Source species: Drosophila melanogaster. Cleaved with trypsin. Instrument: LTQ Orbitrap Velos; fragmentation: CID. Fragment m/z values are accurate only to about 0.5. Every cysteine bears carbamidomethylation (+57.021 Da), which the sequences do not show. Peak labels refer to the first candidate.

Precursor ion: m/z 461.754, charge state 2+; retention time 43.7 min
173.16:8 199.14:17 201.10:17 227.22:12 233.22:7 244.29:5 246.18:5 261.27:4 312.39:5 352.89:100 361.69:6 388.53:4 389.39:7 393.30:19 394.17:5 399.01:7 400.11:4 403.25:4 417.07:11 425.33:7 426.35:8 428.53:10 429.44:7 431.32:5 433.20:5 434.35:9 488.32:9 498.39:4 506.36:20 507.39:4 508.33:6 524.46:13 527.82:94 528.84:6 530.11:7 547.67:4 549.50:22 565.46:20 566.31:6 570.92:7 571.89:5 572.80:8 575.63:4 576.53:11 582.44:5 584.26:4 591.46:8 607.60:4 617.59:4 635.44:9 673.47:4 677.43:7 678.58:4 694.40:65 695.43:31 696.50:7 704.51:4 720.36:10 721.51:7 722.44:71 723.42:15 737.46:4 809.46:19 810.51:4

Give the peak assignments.
173.16 = a2, 201.10 = b2, 246.18 = y2, 352.89 = y6-H2O^2, 361.69 = y6^2, 393.30 = y3, 394.17 = y3+i, 488.32 = y4-H2O, 506.36 = y4, 507.39 = y4+i, 635.44 = y5, 677.43 = b6, 678.58 = b6+i, 704.51 = y6-H2O, 722.44 = y6, 723.42 = y6+i, 809.46 = y7, 810.51 = y7+i

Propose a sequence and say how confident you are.
ISSELFAR
ID confidence: 99%
Not ruled out: n/a

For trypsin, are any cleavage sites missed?
Missed cleavages: none.

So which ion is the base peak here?
That's y6-H2O^2 at m/z 352.89, in other words the last 6 residues (SELFAR), charge 2+ after loss of water.

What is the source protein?
Acetyl-CoA carboxylase, isoform A (Acc, A1Z784), residues 418 to 425; the same sequence is also encoded elsewhere (other genes: 1).